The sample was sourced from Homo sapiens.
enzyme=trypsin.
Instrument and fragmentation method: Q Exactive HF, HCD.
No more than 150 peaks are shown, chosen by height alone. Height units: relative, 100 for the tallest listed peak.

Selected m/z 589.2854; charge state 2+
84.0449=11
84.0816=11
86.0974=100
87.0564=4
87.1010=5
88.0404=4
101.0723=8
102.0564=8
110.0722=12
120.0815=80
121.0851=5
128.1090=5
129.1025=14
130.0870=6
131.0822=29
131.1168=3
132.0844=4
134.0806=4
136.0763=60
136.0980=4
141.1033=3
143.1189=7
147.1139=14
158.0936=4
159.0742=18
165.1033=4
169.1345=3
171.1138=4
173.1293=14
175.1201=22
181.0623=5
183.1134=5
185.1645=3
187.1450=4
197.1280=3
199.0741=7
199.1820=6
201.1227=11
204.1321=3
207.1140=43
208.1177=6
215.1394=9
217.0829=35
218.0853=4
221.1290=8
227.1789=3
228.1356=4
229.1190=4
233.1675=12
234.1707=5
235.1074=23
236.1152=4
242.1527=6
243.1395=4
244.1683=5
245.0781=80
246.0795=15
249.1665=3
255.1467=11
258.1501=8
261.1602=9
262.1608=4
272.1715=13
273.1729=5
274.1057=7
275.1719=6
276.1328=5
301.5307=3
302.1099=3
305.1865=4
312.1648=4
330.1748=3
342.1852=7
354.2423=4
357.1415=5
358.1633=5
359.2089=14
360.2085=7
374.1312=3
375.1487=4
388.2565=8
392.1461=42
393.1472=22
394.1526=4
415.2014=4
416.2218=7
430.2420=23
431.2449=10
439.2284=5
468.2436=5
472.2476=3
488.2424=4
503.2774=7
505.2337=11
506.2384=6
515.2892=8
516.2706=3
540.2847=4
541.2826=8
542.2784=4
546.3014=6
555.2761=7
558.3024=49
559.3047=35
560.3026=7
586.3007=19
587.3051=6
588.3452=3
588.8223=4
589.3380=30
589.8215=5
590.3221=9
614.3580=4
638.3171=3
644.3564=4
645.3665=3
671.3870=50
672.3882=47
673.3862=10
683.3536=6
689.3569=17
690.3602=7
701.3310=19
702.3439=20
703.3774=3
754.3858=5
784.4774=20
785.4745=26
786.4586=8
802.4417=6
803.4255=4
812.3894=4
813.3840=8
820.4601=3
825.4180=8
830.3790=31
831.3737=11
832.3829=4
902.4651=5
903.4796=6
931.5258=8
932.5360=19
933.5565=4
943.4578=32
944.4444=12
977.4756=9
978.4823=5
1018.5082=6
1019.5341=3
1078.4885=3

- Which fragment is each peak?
  y1 +R	175.1201
y3 +YT	439.2284
y4 +F	586.3007
y5 +D	701.3310
y6 +E	830.3790
y7 +L	943.4578
b2 +AY	235.1074
y1-NH3	158.0936
a2	207.1140
internal LED	358.1633
Imm-E-H2O	84.0449
Imm-L/I	86.0974
Imm-D	88.0404
Imm-E	102.0564
Imm-F	120.0815
Imm-Y	136.0763
Imm-L/I M+1	87.1010
Imm-F M+1	121.0851
a2 M+1	208.1177
y4 M+1	587.3051

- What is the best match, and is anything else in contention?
  1. AYLEDFYTR 99%
Apparently also in the isolation window: DEFLIQASPR, charge 2, m/z 588.31; its peaks: b2 245.0781, y2 272.1715, y3 359.2089, b3 392.1461, y4 430.2420, b4 505.2337, y5 558.3024, y6 671.3870, y7 784.4774